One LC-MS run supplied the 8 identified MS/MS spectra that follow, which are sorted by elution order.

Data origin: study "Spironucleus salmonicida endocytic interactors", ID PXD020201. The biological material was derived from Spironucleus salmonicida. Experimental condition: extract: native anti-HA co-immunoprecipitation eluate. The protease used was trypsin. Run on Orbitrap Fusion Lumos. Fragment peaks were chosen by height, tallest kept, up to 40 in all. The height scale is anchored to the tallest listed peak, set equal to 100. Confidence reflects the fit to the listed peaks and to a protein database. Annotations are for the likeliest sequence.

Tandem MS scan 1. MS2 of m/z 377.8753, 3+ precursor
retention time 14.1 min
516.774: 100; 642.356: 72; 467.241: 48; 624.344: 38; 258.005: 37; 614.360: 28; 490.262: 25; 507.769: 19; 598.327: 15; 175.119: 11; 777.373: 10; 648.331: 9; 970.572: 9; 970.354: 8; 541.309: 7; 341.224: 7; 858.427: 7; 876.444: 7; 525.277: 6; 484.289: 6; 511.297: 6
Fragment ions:
175.119	y1
490.262	y4
648.331	y6
777.373	y7
467.241	y8++
516.774	y9++
484.289	b4
541.309	b5
642.356	b6
507.769	y9-H2O++
624.344	b6-H2O
614.360	a6
Suggested sequence: VVREGTISDR [almost certain]

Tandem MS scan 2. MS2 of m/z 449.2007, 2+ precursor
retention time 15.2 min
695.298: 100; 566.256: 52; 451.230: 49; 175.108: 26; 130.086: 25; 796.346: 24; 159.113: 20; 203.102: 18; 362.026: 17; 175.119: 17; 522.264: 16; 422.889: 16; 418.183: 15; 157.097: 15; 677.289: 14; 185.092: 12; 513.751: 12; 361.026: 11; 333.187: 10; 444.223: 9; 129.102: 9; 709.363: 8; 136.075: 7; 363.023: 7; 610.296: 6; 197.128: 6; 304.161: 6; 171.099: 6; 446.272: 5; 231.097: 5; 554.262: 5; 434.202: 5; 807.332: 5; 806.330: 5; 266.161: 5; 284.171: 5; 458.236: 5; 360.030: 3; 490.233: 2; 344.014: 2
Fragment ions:
175.119	y1
304.161	y2
451.230	y3
566.256	y4
695.298	y5
796.346	y6
203.102	b2
434.202	y3-NH3
677.289	y5-H2O
185.092	b2-H2O
175.108	a2
231.097	internal TE
Suggested sequence: TTEDFER [almost certain]

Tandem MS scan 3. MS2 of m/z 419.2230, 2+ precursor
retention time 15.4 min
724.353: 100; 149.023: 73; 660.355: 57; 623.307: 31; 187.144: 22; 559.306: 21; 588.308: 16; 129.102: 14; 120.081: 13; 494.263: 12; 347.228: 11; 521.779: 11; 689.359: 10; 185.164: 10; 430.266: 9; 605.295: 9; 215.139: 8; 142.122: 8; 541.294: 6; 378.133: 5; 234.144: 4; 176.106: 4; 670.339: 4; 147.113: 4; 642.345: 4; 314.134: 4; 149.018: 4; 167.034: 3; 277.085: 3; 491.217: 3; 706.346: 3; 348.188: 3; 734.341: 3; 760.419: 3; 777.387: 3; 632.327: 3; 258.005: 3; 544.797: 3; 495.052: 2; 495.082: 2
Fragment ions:
147.113	y1
234.144	y2
347.228	y3
494.263	y4
623.307	y5
724.353	y6
215.139	b2
491.217	b4
129.102	y1-H2O
430.266	y4-CH4SO
559.306	y5-CH4SO
605.295	y5-H2O
660.355	y6-CH4SO
706.346	y6-H2O
187.144	a2
277.085	internal EM(ox)
378.133	internal TEM(ox)
Suggested sequence: ITEM(ox)LSK [almost certain]

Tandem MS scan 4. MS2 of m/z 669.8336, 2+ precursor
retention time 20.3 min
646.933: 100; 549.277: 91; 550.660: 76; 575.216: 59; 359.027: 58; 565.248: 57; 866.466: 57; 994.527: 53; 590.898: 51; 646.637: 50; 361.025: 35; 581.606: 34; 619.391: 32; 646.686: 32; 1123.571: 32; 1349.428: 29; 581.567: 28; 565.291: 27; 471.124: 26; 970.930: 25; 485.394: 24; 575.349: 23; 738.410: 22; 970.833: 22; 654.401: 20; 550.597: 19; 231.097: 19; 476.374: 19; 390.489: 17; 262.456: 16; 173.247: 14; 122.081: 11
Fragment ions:
575.349	y5
738.410	y6
866.466	y7
994.527	y8
1123.571	y9
Suggested sequence: NTEQQYVTLSR [almost certain]

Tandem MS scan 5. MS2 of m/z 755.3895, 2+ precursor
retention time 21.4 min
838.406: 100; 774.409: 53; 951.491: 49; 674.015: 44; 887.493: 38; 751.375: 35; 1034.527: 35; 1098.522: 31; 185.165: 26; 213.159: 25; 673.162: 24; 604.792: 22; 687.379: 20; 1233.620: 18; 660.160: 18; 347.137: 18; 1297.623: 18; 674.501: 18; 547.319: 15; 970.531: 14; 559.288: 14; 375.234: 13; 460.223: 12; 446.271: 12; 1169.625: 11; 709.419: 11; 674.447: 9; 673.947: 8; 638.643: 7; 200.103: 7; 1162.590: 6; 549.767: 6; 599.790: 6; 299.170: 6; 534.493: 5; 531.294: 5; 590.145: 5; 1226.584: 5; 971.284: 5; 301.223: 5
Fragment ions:
375.234	y3
446.271	y4
547.319	y5
751.375	y7
838.406	y8
951.491	y9
1098.522	y10
549.767	y10++
1226.584	y11
1297.623	y12
213.159	b2
559.288	b5
687.379	y7-CH4SO
774.409	y8-CH4SO
887.493	y9-CH4SO
1034.527	y10-CH4SO
1162.590	y11-CH4SO
604.792	y11-H2O++
1233.620	y12-CH4SO
185.165	a2
531.294	a5
200.103	internal AQ
299.170	internal VAQ
347.137	internal AQM(ox)
460.223	internal AQM(ox)I
Suggested sequence: IVAQM(ox)ISGM(ox)TASLR [almost certain]

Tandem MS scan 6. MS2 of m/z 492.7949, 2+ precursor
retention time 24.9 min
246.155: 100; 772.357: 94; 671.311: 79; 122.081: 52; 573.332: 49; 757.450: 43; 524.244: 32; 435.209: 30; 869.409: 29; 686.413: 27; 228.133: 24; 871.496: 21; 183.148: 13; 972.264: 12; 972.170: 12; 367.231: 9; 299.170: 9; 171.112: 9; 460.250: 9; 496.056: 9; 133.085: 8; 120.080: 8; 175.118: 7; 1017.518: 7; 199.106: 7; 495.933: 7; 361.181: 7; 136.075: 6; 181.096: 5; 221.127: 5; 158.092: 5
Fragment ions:
175.118	y1
460.250	y4
573.332	y5
686.413	y6
757.450	y7
871.496	y8
228.133	b2
299.170	b3
158.092	y1-NH3
Suggested sequence: INAILEGVR [almost certain]

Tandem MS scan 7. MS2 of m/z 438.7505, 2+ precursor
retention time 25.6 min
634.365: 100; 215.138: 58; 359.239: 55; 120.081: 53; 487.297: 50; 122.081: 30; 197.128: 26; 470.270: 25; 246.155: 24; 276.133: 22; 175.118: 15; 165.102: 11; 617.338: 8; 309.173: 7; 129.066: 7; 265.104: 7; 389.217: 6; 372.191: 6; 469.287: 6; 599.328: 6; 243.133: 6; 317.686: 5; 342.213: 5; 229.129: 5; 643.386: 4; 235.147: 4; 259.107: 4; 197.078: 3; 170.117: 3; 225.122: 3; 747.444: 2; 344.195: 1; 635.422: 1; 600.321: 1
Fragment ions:
175.118	y1
246.155	y2
359.239	y3
487.297	y4
634.365	y5
317.686	y5++
747.444	y6
243.133	b2
229.129	y2-NH3
342.213	y3-NH3
469.287	y4-H2O
470.270	y4-NH3
617.338	y5-NH3
309.173	y5-NH3++
225.122	b2-H2O
372.191	b3-H2O
215.138	a2
276.133	internal FQ
389.217	internal IFQ
120.081	immonium F
Suggested sequence: EIFQLAR [almost certain]

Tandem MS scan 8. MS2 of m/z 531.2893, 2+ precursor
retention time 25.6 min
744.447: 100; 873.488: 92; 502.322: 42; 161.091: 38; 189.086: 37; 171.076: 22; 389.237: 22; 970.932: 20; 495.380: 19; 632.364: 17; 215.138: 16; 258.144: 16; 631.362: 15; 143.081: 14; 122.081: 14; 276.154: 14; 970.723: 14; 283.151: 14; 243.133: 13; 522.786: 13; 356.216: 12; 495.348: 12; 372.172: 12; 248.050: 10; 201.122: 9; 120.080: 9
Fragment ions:
276.154	y2
389.237	y3
502.322	y4
631.362	y5
744.447	y6
873.488	y7
189.086	b2
258.144	y2-H2O
171.076	b2-H2O
161.091	a2
215.138	internal EL-CO
243.133	internal EL
356.216	internal LEL
372.172	internal ELE
Suggested sequence: STELELLEK [almost certain]